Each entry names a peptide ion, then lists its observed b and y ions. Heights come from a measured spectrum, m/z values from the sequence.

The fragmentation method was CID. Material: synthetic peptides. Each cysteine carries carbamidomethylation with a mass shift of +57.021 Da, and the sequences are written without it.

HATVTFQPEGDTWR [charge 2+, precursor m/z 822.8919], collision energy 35
310.151,"4" <b3>;
361.198,"2" <y2>;
393.201,"1" <b7^2>;
409.219,"9" <b4>;
441.727,"2" <b8^2>;
462.246,"19" <y3>;
506.248,"1" <b9^2>;
510.267,"2" <b5>;
534.759,"2" <b10^2>;
568.262,"1" <y9^2>;
577.273,"3" <y4>;
592.273,"2" <b11^2>;
634.294,"13" <y5>;
642.796,"1" <b12^2>;
657.336,"15" <b6>;
668.320,"2" <y11^2>;
754.362,"4" <y13^2>;
763.337,"3" <y6>;
785.394,"58" <b7>;
860.390,"100" <y7>;
882.447,"1" <b8>;
988.448,"25" <y8>;
1011.489,"7" <b9>;
1068.511,"2" <b10>;
1135.517,"26" <y9>;
1183.538,"12" <b11>;
1236.564,"44" <y10>;
1284.585,"1" <b12>;
1335.633,"16" <y11>;
1436.680,"42" <y12>;
1470.665,"3" <b13>;
1507.718,"7" <y13>

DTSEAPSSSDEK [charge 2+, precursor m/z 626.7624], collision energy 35
217.082,"4" <b2>;
276.155,"1" <y2>;
304.114,"1" <b3>;
375.169,"1" <y7^2>;
391.182,"1" <y3>;
410.688,"1" <y8^2>;
433.157,"9" <b4>;
475.209,"1" <y9^2>;
478.214,"2" <y4>;
504.194,"39" <b5>;
518.725,"13" <y10^2>;
565.246,"2" <y5>;
569.249,"1" <y11^2>;
601.246,"2" <b6>;
652.278,"2" <y6>;
688.278,"1" <b7>;
749.331,"100" <y7>;
775.310,"1" <b8>;
820.368,"38" <y8>;
862.342,"1" <b9>;
949.411,"7" <y9>;
977.369,"2" <b10>;
1036.443,"13" <y10>;
1106.412,"2" <b11>

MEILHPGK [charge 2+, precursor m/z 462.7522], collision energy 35
147.113,"2" <y1>;
204.134,"2" <y2>;
219.627,"1" <y4^2>;
261.090,"67" <b2>;
276.169,"1" <y5^2>;
301.187,"54" <y3>;
332.711,"3" <y6^2>;
361.189,"1" <b6^2>;
374.174,"27" <b3>;
389.699,"1" <b7^2>;
397.232,"5" <y7^2>;
438.246,"29" <y4>;
487.258,"5" <b4>;
551.330,"42" <y5>;
624.317,"44" <b5>;
664.414,"100" <y6>;
721.370,"1" <b6>;
778.392,"2" <b7>;
793.457,"25" <y7>

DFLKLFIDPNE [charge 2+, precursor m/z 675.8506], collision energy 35
262.103,"4" <y2>;
263.103,"3" <b2>;
309.186,"1" <b5^2>;
359.156,"20" <y3>;
376.187,"3" <b3>;
439.263,"1" <b7^2>;
474.183,"77" <y4>;
488.261,"1" <y8^2>;
496.776,"1" <b8^2>;
504.282,"4" <b4>;
544.803,"1" <y9^2>;
545.303,"1" <b9^2>;
587.267,"10" <y5>;
602.324,"2" <b10^2>;
617.366,"9" <b5>;
618.337,"2" <y10^2>;
734.336,"9" <y6>;
764.434,"17" <b6>;
847.420,"7" <y7>;
877.518,"100" <b7>;
975.515,"5" <y8>;
992.545,"30" <b8>;
1088.599,"3" <y9>;
1089.598,"2" <b9>;
1203.641,"2" <b10>

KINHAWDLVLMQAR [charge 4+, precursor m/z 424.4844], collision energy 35
165.101,"1" <b4^3>;
175.119,"11" <y1>;
178.618,"1" <b3^2>;
187.611,"2" <y3^2>;
242.186,"5" <b2>;
246.156,"8" <y2>;
247.148,"1" <b4^2>;
253.131,"12" <y4^2>;
289.149,"1" <b7^3>;
309.673,"41" <y5^2>;
356.229,"2" <b3>;
359.207,"2" <y6^2>;
359.866,"10" <b9^3>;
374.215,"36" <y3>;
397.561,"19" <b10^3>;
415.749,"26" <y7^2>;
433.219,"1" <b7^2>;
441.241,"8" <b11^3>;
473.263,"1" <y8^2>;
485.250,"2" <y12^3>;
489.761,"52" <b8^2>;
493.288,"2" <b4>;
505.255,"38" <y4>;
507.606,"4" <b13^3>;
539.296,"100" <b9^2>;
564.325,"1" <b5>;
566.303,"2" <y9^2>;
595.838,"63" <b10^2>;
601.821,"1" <y10^2>;
618.339,"21" <y5>;
661.358,"4" <b11^2>;
670.351,"1" <y11^2>;
717.408,"1" <y6>;
727.372,"1" <y12^2>;
750.405,"1" <b6>;
760.906,"1" <b13^2>;
830.492,"1" <y7>;
978.516,"1" <b8>;
1077.584,"1" <b9>

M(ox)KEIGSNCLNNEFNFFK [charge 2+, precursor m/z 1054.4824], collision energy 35
294.181,"3" <y2>;
405.180,"36" <b3>;
441.250,"39" <y3>;
518.264,"57" <b4>;
525.241,"4" <b9^2>;
530.248,"2" <y8^2>;
555.293,"57" <y4>;
575.286,"18" <b5>;
582.263,"3" <b10^2>;
586.790,"3" <y9^2>;
639.284,"4" <b11^2>;
662.318,"18" <b6>;
666.806,"6" <y10^2>;
702.361,"88" <y5>;
703.806,"67" <b12^2>;
723.827,"8" <y11^2>;
767.343,"5" <y12^2>;
776.361,"27" <b7>;
777.340,"21" <b13^2>;
795.854,"9" <y13^2>;
831.404,"53" <y6>;
834.361,"16" <b14^2>;
907.895,"11" <b15^2>;
916.917,"25" <y15^2>;
936.391,"22" <b8>;
945.446,"70" <y7>;
1059.489,"23" <y8>;
1163.518,"29" <b10>;
1172.573,"30" <y9>;
1277.561,"14" <b11>;
1332.604,"43" <y10>;
1406.604,"30" <b12>;
1446.647,"42" <y11>;
1533.679,"29" <y12>;
1553.672,"20" <b13>;
1590.701,"100" <y13>;
1667.715,"12" <b14>;
1703.785,"46" <y14>;
1814.784,"14" <b15>;
1832.827,"21" <y15>;
1961.852,"1" <b16>

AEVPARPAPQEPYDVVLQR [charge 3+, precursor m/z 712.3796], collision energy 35
201.087,"1" <b2>;
300.155,"7" <b3>;
303.178,"1" <y2>;
361.203,"1" <b7^2>;
365.216,"1" <y6^2>;
396.722,"1" <b8^2>;
397.208,"1" <b4>;
416.262,"2" <y3>;
445.248,"1" <b9^2>;
446.748,"1" <y7^2>;
468.245,"1" <b5>;
495.274,"16" <y8^2>;
509.277,"1" <b10^2>;
515.330,"4" <y4>;
559.796,"2" <y9^2>;
573.799,"12" <b11^2>;
614.398,"2" <y5>;
622.325,"1" <b12^2>;
624.346,"2" <b6>;
672.351,"9" <y11^2>;
703.857,"2" <b13^2>;
721.399,"1" <b7>;
729.425,"3" <y6>;
756.396,"3" <y13^2>;
761.370,"2" <b14^2>;
792.436,"5" <b8>;
810.904,"4" <b15^2>;
860.439,"3" <b16^2>;
869.965,"1" <y15^2>;
889.489,"1" <b9>;
892.489,"1" <y7>;
918.492,"100" <y16^2>;
968.026,"13" <y17^2>;
981.010,"2" <b18^2>;
989.541,"11" <y8>;
1017.548,"2" <b10>;
1032.547,"1" <y18^2>;
1118.584,"1" <y9>;
1146.590,"5" <b11>;
1246.643,"1" <y10>;
1343.695,"1" <y11>

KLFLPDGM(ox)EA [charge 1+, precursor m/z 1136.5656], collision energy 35
389.255,"1" <b3>;
423.154,"1" <y4>;
502.339,"12" <b4>;
538.181,"1" <y5>;
599.392,"2" <b5>;
635.234,"100" <y6>;
714.419,"81" <b6>;
748.318,"28" <y7>;
771.440,"7" <b7>;
895.387,"6" <y8>;
918.475,"6" <b8>;
1008.471,"10" <y9>;
1047.518,"34" <b9>

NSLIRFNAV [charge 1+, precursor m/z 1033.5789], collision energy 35
303.166,"1" <y3>;
315.166,"37" <b3>;
428.250,"22" <b4>;
450.235,"5" <y4>;
584.352,"100" <b5>;
606.336,"21" <y5>;
719.420,"19" <y6>;
731.420,"26" <b6>;
832.504,"25" <y7>;
845.463,"61" <b7>;
916.500,"90" <b8>;
919.536,"29" <y8>

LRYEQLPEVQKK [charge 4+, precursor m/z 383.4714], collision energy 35
135.094,"1" <y3^3>;
138.108,"1" <y2^2>;
147.113,"1" <y1>;
168.116,"1" <y4^3>;
202.137,"1" <y3^2>;
211.131,"1" <y5^3>;
217.132,"1" <b3^2>;
243.482,"4" <y6^3>;
251.671,"6" <y4^2>;
270.192,"6" <b2>;
275.208,"1" <y2>;
281.653,"8" <b4^2>;
316.192,"1" <y5^2>;
323.862,"2" <y8^3>;
364.719,"100" <y6^2>;
366.877,"1" <y9^3>;
402.224,"11" <b6^2>;
403.266,"2" <y3>;
421.231,"43" <y10^3>;
421.261,"43" <y7^2>;
433.256,"2" <b3>;
462.258,"3" <b11^3>;
473.265,"6" <y11^3>;
485.290,"10" <y8^2>;
502.335,"2" <y4>;
515.272,"1" <b8^2>;
549.811,"1" <y9^2>;
562.298,"3" <b4>;
631.343,"2" <y10^2>;
631.377,"2" <y5>;
690.357,"9" <b5>;
709.394,"1" <y11^2>;
728.430,"1" <y6>;
803.441,"1" <b6>;
841.514,"1" <y7>;
900.494,"1" <b7>;
969.573,"1" <y8>;
1029.536,"1" <b8>

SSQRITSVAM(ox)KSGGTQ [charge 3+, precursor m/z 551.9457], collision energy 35
175.071,"1" <b2>;
230.119,"1" <b4^2>;
248.124,"4" <y2>;
286.661,"1" <b5^2>;
303.130,"1" <b3>;
305.146,"3" <y3>;
337.185,"6" <b6^2>;
362.167,"2" <y4>;
362.668,"12" <y7^2>;
380.701,"9" <b7^2>;
398.187,"84" <y8^2>;
430.235,"79" <b8^2>;
447.721,"19" <y9^2>;
449.199,"16" <y5>;
459.231,"14" <b4>;
465.754,"46" <b9^2>;
491.237,"13" <y10^2>;
539.271,"12" <b10^2>;
541.761,"10" <y11^2>;
572.315,"10" <b5>;
577.294,"23" <y6>;
598.303,"3" <y12^2>;
603.319,"14" <b11^2>;
646.835,"9" <b12^2>;
673.363,"14" <b6>;
675.346,"16" <b13^2>;
676.354,"11" <y13^2>;
703.856,"16" <b14^2>;
724.329,"50" <y7>;
740.383,"25" <y14^2>;
754.380,"100" <b15^2>;
760.395,"19" <b7>;
783.899,"1" <y15^2>;
795.367,"78" <y8>;
859.463,"57" <b8>;
894.435,"4" <y9>;
930.500,"6" <b9>;
981.467,"3" <y10>;
1077.536,"4" <b10>;
1082.515,"1" <y11>;
1205.631,"1" <b11>